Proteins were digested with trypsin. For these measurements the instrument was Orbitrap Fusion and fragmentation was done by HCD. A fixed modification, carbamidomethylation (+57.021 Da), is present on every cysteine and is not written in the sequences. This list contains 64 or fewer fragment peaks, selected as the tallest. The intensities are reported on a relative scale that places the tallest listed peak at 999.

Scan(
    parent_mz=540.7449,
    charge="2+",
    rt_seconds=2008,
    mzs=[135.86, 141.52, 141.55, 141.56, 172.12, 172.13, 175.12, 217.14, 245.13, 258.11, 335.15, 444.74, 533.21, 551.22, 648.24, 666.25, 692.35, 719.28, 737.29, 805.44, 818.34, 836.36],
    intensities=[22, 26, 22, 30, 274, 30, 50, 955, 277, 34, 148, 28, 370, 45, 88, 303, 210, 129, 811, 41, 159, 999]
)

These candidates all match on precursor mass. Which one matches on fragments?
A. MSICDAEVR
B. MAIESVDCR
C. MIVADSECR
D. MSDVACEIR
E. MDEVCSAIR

C: MIVADSECR.

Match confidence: near certain
Fragment assignments:
836.36 → y7
217.14 → a2
737.29 → y6
533.21 → y4-H2O
666.25 → y5
245.13 → b2
818.34 → y7-H2O
335.15 → y2
719.28 → y6-H2O
648.24 → y5-H2O
175.12 → y1
551.22 → y4